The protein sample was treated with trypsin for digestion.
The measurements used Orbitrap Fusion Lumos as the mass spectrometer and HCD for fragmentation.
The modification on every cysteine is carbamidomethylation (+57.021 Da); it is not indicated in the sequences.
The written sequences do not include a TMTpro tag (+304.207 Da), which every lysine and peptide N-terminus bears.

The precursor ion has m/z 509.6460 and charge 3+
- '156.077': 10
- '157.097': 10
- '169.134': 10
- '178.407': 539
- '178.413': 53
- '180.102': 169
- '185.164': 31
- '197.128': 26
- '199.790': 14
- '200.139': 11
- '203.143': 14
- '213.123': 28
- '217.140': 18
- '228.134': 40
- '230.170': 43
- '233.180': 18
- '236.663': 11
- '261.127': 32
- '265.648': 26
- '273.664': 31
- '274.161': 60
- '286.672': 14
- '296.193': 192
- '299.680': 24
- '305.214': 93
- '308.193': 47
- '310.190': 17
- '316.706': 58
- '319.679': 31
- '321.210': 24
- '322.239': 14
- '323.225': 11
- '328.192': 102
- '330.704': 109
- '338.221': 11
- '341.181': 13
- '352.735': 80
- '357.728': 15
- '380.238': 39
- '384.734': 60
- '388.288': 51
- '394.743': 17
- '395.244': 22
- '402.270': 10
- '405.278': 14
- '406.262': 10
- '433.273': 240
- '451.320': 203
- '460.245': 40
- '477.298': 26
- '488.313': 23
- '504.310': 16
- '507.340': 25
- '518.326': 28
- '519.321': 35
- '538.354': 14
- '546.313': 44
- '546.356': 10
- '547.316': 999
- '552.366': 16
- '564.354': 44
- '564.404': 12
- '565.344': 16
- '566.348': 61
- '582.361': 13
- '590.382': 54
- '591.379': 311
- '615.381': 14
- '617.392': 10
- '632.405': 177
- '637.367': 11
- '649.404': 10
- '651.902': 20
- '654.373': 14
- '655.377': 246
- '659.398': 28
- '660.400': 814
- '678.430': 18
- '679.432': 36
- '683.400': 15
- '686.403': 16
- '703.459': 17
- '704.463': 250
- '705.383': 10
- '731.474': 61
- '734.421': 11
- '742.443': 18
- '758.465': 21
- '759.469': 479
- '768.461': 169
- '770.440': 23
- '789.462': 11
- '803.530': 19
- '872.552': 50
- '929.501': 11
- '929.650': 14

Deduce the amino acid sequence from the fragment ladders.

The precursor at m/z 509.6460, charge 3+, has a neutral mass of 1525.916 Da.

For the y series, read from the C-terminus and start from water plus a proton (19.018):
y1 451.320: +432.302 = K(+304.21)
y3 655.377: +204.057 = possibly G + M(+15.99) (order not shown)
y4 768.461: +113.084 = L/I
Mass difference, last y ion to MH+: 758.46 = residues not identified by this step

From a start of one proton (1.007), the b ions read from the N-terminal end:
b1 433.273: +432.266 = Q with the terminal +304.21
b2 547.316: +114.043 = N
b3 660.400: +113.084 = L/I
b4 759.469: +99.069 = V
b5 872.552: +113.083 = L/I
(MH+ - H2O) less the final b ion: 636.36 = residues not identified by this step

Putting the steps together: QNLVL<204.057>K. This is not a full sequence. I and L are not distinguished.

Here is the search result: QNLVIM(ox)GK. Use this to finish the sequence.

204.057: M(ox)G, 204.057 by calculation
Its calculated mass is 1525.915 Da, and the precursor gives 1525.916.

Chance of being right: 99%
Ion assignments:
451.320	y1
655.377	y3
328.192	y3++
768.461	y4
384.734	y4++
433.273	b1
547.316	b2
660.400	b3
759.469	b4
872.552	b5
591.379	y3-CH4SO
637.367	y3-H2O
296.193	y3-CH4SO++
319.679	y3-NH3++
704.463	y4-CH4SO
352.735	y4-CH4SO++
803.530	y5-CH4SO
742.443	b4-NH3
405.278	a1
519.321	a2
632.405	a3
731.474	a4
488.313	prec-CH4SO+++
200.139	int(NL-CO)
228.134	int(NL)
261.127	int(IM(ox))
305.214	cleaved tag